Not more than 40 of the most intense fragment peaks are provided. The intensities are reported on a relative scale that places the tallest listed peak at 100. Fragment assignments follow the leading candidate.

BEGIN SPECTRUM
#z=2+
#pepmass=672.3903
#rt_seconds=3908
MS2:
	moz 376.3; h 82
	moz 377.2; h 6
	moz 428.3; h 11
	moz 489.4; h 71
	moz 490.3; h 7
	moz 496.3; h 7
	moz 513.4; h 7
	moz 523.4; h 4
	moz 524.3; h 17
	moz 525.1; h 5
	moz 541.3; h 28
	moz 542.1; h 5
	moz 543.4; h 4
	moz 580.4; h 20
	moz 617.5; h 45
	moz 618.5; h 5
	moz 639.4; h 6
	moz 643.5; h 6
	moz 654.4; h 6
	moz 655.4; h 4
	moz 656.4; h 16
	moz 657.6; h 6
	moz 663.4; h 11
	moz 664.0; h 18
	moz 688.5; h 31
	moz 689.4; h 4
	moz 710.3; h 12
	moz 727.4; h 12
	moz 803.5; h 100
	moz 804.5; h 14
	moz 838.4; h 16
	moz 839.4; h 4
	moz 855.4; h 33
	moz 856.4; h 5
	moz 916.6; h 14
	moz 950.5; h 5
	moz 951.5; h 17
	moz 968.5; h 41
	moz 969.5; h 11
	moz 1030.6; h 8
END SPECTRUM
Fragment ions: y(1)+ (376.3), y(2)+ (489.4), y(3)+ (617.5), y(4)+ (688.5), y(5)+ (803.5), y(6)+ (916.6), y(7)+ (1030.6), y(8)++ (580.4), b(4)+ (428.3), b(5)+ (541.3), b(6)+ (656.4), b(7)+ (727.4), b(8)+ (855.4), b(9)+ (968.5), b(5)-H2O+ (523.4), b(5)-NH3+ (524.3), b(6)-NH3+ (639.4), b(7)-NH3+ (710.3), b(8)-NH3+ (838.4), b(9)-H2O+ (950.5), b(9)-NH3+ (951.5), a(5)+ (513.4), p-H2O++ (663.4), y(1)+ iso1 (377.2), y(2)+ iso1 (490.3), b(5)-NH3+ iso1 (525.1), b(5)+ iso1 (542.1), y(3)+ iso1 (618.5), b(6)+ iso1 (657.6), y(4)+ iso1 (689.4), y(5)+ iso1 (804.5), b(8)-NH3+ iso1 (839.4), b(8)+ iso1 (856.4), b(9)+ iso1 (969.5)
Sequence: LAENIDAQLK[+229.1629] - 0.99
Modifications: a TMT 6/10/11-plex tag on K10
Formula: C56[13C]4H103N14[15N]O19
Theoretical neutral mass: 1342.7659 Da
Precursor error: +0.1 ppm
Bonds covered: 8 of 9
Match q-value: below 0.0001
From protein: Nuclear pore glycoprotein p62 (NUP62, P37198)
Position in protein: 436-445
Organism: Homo sapiens
Neutral mass: 1342.766 Da
Residues whose order the peaks leave open: L1-A2

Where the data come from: The biological material was derived from Homo sapiens. Recorded for this sample: strain: SH-SY5Y; material: cell lysate; extract: streptavidin enrichment of probe-labelled proteins. The digest was prepared with trypsin. The mass spectrometer used was Orbitrap Fusion Lumos, with CID as the fragmentation method. Low-resolution MS/MS; allow 0.5 m/z on fragment masses.